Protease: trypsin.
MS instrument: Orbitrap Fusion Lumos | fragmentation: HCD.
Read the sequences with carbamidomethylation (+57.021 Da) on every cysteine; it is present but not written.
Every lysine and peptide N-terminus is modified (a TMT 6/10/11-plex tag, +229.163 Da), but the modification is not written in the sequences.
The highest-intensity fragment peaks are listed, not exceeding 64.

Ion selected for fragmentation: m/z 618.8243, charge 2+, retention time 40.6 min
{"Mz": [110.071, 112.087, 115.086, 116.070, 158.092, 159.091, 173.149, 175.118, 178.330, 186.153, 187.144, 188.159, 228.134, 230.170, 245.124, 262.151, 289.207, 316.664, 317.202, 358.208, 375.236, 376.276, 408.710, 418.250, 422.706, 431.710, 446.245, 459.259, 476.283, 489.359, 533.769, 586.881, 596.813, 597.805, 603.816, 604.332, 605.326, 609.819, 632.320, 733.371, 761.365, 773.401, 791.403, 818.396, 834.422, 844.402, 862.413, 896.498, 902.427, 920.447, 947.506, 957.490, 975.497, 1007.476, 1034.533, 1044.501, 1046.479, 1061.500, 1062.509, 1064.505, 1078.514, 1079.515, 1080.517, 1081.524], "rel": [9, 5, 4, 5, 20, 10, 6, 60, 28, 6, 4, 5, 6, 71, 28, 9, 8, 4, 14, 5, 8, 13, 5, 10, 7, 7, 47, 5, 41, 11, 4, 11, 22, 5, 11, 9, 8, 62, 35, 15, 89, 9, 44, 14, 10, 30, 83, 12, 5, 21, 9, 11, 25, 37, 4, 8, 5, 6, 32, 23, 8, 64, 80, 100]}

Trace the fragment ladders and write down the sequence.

The neutral mass calculated from the precursor m/z 618.8243 and charge 2+ is 1235.634 Da.

The y series is read from the C-terminus and starts from water plus a proton (19.018):
y1 175.118: +156.100 = R
y2 262.151: +87.033 = S
y3 375.236: +113.085 = L/I
y4 476.283: +101.047 = T
y5 605.326: +129.043 = E
y6 791.403: +186.077 = W
y7 920.447: +129.044 = E
What remains between the final y ion and the whole peptide (MH+)? 316.19 = S with the terminal +229.16

The b-ion series, read from the N-terminus, with a start of 1.007 (one proton):
b1 317.202: +316.195 = S with the terminal +229.16
b2 446.245: +129.043 = E
b3 632.320: +186.075 = W
b4 761.365: +129.045 = E
b5 862.413: +101.048 = T
b6 975.497: +113.084 = L/I
(MH+ - H2O) less the final b ion: 243.13 = a mass that would fit R + S

The peptide comes out as SEWETLSR, calculated mass 1235.635 Da. Telling L from I takes more than these masses.

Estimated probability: 99%
Peaks accounted for:
| m/z | ion |
|---|---|
| 761.365 | b4 |
| 862.413 | b5 |
| 230.170 | cleaved tag |
| 609.819 | prec-18^2+ |
| 175.118 | y1 |
| 446.245 | b2 |
| 791.403 | y6 |
| 476.283 | y4 |
| 632.320 | b3 |
| 844.402 | b5-18 |
| 245.124 | y2-17 |
| 975.497 | b6 |
| 920.447 | y7 |
| 158.092 | y1-17 |
| 733.371 | a4 |
| 317.202 | b1 |
| 957.490 | b6-18 |
| 418.250 | a2 |
| 159.091 | imm W |
| 834.422 | a5 |
| 947.506 | a6 |
| 604.332 | a3 |
| 262.151 | y2 |
| 289.207 | a1 |
| 375.236 | y3 |
| 605.326 | y5 |
| 358.208 | y3-17 |
| 112.087 | imm R-17 |
| 459.259 | y4-17 |